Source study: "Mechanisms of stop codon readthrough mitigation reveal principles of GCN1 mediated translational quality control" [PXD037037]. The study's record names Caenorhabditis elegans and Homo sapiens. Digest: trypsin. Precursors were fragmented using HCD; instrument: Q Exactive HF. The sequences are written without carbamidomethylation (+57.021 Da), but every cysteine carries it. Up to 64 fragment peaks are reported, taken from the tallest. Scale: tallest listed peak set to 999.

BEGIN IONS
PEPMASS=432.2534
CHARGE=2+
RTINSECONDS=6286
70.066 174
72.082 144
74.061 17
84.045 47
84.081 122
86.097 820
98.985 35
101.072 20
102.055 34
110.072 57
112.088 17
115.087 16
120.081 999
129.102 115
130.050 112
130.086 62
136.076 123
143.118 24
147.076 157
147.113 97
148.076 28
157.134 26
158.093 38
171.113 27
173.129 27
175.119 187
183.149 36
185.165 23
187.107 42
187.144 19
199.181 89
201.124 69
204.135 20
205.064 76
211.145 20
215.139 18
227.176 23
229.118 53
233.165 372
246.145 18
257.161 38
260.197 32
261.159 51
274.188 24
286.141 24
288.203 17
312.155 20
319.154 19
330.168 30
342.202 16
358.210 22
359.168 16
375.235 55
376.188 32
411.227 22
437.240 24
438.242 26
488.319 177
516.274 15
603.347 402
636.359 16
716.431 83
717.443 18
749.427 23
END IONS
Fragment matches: y_1 +R = 175.119, y_2 +V = 274.188, y_3 +T = 375.235, y_4 +L = 488.319, y_5 +D = 603.347, y_6 +L = 716.431, b_2 +FL = 261.159, b_3 +D = 376.188, y_1-NH3 = 158.093, y_2-NH3 = 257.161, y_3-NH3 = 358.210, a_2 = 233.165, TV-CO internal = 173.129, LT-CO internal = 187.144, TV internal = 201.124, LT internal = 215.139, LD internal = 229.118, DLT-H2O internal = 312.155, DLT internal = 330.168, LDL internal = 342.202, imm(V) = 72.082, imm(T) = 74.061, imm(L/I) = 86.097, imm(R-NH3) = 112.088, imm(F) = 120.081
Best match: FLDLTVR (confident)
Modified residues: none
Formula: C40H66N10O11
Error: +1.1 ppm
Intensity explained: 67%